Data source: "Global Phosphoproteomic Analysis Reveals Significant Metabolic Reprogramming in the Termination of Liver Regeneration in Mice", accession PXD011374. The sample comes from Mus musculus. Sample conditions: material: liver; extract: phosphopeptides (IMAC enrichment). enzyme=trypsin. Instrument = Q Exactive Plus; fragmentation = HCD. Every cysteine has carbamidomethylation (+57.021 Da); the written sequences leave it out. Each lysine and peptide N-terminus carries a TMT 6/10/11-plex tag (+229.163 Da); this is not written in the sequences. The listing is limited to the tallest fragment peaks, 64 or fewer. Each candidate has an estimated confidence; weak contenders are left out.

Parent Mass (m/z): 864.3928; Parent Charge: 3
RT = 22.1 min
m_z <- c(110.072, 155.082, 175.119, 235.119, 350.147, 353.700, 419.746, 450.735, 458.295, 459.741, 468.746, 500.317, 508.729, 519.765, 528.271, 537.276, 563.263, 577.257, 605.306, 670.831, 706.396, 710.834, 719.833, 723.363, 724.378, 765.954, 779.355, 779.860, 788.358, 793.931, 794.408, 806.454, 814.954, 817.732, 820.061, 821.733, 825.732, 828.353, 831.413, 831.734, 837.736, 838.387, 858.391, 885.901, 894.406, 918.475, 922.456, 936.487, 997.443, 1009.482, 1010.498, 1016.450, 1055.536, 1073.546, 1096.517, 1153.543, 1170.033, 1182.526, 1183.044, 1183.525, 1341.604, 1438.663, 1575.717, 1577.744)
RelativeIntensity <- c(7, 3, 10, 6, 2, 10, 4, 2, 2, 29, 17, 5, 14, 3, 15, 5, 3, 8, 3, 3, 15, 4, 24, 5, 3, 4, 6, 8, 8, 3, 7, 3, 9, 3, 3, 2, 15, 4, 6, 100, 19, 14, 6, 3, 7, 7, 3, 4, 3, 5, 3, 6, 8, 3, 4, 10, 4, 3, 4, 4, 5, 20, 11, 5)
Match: NRHS(+79.97)PDHPGMGSSQASSSSSLR, 0.99
Modifications: phosphorylation on S4
Formula: C97[13C]4H165N35[15N]O40PS
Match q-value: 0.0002
Species: Mus musculus
Observed mass: 2590.157 Da
Ion assignments:
mz,ion
110.07,immonium H
155.08,internal-PG
175.12,y(1)
235.12,internal-HP
350.15,internal-PDH
353.70,b(4)-H3PO4^2
459.74,b(6)-H3PO4^2
500.32,b(2)
508.73,b(6)^2
528.27,b(7)-H3PO4^2
577.26,b(7)^2
605.31,b(9)-H3PO4^2
670.83,b(10)-H3PO4^2
706.40,b(4)-H3PO4
710.83,y(15)-H2O^2
719.83,y(15)^2
723.36,y(7)
779.36,y(16)-H2O^2
779.86,y(16)-NH3^2
788.36,y(16)^2
794.41,y(8)
831.73,precursor-H3PO4^3
858.39,precursor-H2O^3
885.90,b(15)-H3PO4^2
894.41,y(18)^2
918.48,b(6)-H3PO4
922.46,y(9)
997.44,y(20)-H3PO4^2
1009.48,y(10)
1016.45,b(6)
1055.54,b(7)-H3PO4
1096.52,y(11)
1153.54,y(12)
1341.60,y(14)
1438.66,y(15)
1575.72,y(16)